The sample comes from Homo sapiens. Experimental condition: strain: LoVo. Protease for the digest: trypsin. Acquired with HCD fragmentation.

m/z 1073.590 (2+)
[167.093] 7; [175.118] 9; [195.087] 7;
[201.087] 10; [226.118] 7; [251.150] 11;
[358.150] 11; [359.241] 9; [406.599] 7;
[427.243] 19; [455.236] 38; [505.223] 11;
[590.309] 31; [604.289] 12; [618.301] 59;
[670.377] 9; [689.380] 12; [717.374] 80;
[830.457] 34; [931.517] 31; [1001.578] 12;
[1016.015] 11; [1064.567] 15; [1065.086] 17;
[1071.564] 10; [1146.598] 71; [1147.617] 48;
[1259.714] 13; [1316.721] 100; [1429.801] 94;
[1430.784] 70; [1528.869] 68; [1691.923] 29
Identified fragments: 1316.721 [y13]; 1429.801 [y14]; 717.374 [b6]; 1146.598 [y11]; 1528.869 [y15]; 618.301 [b5]; 455.236 [b4]; 830.457 [b7]; 590.309 [a5]; 931.517 [y9]; 1691.923 [y16]; 427.243 [a4]; 1065.086 [precursor-NH3++]; 1064.567 [precursor-H2O++]; 1259.714 [y12]; 689.380 [a6]; 358.150 [internal GHY]; 505.223 [internal FGHY]; 670.377 [y6-H2O]; 175.118 [y1]; 359.241 [y3]; 195.087 [internal GH]; 167.093 [internal GH-CO]
Best match: IFGHYVLGLSQGSVSEILAR, probability 90%
PTMs: none
Elemental formula: C98H156N26O28
Calculated monoisotopic mass: 2145.1582 Da
Backbone bonds with an ion: 9 of 19
Protein: Homeobox protein cut-like 1 (CUX1, P39880)
Position in protein: 573-592
Protein's organism: Homo sapiens
Precursor neutral mass: 2145.165 Da
Order taken from the database: I1-H4, S10-Q11, G12-I17, L18-A19